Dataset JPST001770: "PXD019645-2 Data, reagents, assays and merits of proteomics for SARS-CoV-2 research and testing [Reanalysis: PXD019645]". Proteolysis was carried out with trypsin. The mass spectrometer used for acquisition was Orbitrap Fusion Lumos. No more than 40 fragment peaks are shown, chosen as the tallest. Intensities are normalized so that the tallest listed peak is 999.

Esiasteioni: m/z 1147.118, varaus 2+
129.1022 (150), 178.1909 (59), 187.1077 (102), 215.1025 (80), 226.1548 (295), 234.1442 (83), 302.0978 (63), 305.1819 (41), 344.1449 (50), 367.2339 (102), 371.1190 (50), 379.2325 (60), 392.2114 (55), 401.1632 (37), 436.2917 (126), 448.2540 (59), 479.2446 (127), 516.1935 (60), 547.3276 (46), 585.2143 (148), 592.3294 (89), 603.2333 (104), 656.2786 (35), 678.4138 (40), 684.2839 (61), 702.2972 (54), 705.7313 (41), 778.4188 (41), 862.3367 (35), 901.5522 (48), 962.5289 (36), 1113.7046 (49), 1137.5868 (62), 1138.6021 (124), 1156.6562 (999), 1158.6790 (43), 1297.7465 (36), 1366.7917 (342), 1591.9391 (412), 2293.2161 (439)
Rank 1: DVEGDSVPKPLPPALSVISSASK
Match confidence: 99%
Formula: C101H169N25O35 | Monoisotopic mass: 2292.2213 Da | Intensity explained: 83% | Bond coverage: 12 of 22 | Observed mass: 2292.221 Da | Order not fixed by the main ion series: D1-V2, S6-V7, P8-K9, P10-L11, P12-V17, S22-K23
Peaks accounted for:
mz,ion
1156.6562,y12+
2293.2161,parent+
1591.9391,y16+
1366.7917,y14+
226.1548,int. PK
129.1022,y1-H2O+
585.2143,b6-H2O+
479.2446,y5+
436.2917,int. PKPL
1138.6021,parent-NH3++
187.1077,a2+
592.3294,y6+
234.1442,y2+
215.1025,b2+
302.0978,int. EGD
1137.5868,b11+
684.2839,b7-H2O+
516.1935,b5+
379.2325,int. LPPA
392.2114,y4+
702.2972,b7+
344.1449,b3+
305.1819,y3+
401.1632,b4+